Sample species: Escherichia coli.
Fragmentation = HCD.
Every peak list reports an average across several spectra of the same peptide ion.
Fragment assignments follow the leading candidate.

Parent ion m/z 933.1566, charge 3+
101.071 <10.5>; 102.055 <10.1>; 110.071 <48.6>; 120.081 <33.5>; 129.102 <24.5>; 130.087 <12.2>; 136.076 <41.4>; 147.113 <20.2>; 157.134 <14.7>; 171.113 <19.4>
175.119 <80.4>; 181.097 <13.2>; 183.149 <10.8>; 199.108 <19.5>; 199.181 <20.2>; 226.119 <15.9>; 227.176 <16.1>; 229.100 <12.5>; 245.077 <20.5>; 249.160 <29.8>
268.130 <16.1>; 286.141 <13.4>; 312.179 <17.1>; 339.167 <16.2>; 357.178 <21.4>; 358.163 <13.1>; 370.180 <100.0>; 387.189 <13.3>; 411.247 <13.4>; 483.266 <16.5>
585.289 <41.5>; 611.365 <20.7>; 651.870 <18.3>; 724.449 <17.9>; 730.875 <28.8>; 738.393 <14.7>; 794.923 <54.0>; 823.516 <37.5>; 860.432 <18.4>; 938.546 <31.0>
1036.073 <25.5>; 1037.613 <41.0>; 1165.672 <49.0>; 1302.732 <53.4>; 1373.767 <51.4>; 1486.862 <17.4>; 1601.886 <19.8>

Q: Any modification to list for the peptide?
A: Yep: cyclised carbamidomethylation on C1.

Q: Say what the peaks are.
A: y1+ = 175.119 | y2+ = 312.179 | y3+ = 411.247 | y5+ = 611.365 | y6+ = 724.449 | y7+ = 823.516 | y8+ = 938.546 | y9+ = 1037.613 | y10+ = 1165.672 | y11+ = 1302.732 | y11++ = 651.870 | y12+ = 1373.767 | y13+ = 1486.862 | y14+ = 1601.886 | y19++ = 1036.073 | b3+ = 370.180 | b4+ = 483.266 | a2+ = 229.100 | int(PT-CO) = 171.113 | int(PT-H2O) = 181.097 | int(PT) = 199.108 | int(LL-CO) = 199.181 | int(LL) = 227.176 | int(DE) = 245.077 | int(PTS-H2O) = 268.130 | int(PTS) = 286.141 | int(PTSA) = 357.178 | int(LDE) = 358.163 | int(SALD) = 387.189 | int(PTSALD) = 585.289 | Q immonium = 101.071 | E immonium = 102.055 | H immonium = 110.071

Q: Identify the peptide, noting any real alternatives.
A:
1. C(pyrocam)LLLDEPTSALDIAHQVDVLSLVHR [near certain, 99%]